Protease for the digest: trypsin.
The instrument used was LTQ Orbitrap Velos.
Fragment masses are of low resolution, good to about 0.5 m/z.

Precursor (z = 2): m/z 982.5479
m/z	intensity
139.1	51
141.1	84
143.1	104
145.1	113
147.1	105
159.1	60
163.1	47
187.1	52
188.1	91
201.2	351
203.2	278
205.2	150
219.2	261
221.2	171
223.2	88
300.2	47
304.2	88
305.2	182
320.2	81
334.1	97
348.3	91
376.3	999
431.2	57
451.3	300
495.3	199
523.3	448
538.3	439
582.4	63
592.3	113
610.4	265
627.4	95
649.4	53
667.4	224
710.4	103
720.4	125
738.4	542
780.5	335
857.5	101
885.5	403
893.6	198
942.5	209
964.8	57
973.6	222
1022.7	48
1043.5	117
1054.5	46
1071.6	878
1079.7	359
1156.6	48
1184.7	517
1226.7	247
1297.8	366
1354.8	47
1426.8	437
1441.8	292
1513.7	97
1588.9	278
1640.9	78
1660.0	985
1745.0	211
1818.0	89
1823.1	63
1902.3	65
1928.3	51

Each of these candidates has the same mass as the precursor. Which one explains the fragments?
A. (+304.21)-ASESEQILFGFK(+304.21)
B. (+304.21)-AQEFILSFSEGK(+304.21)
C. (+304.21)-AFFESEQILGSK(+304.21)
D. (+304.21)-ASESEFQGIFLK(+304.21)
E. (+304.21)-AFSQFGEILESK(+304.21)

E fits best.

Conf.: 99%
Interpreted peaks: 348.3 [a1] | 376.3 [b1] | 451.3 [y1] | 495.3 [a2] | 523.3 [b2] | 538.3 [y2] | 582.4 [a3] | 592.3 [b3-H2O] | 610.4 [b3] | 649.4 [y3-H2O] | 667.4 [y3] | 710.4 [a4] | 720.4 [b4-H2O] | 738.4 [b4] | 780.5 [y4] | 857.5 [a5] | 885.5 [b5] | 893.6 [y5] | 942.5 [b6] | 973.6 [precursor-H2O++] | 1022.7 [y6] | 1043.5 [a7] | 1054.5 [b7-NH3] | 1071.6 [b7] | 1079.7 [y7] | 1156.6 [a8] | 1184.7 [b8] | 1226.7 [y8] | 1297.8 [b9] | 1354.8 [y9] | 1426.8 [b10] | 1441.8 [y10] | 1513.7 [b11] | 1588.9 [y11]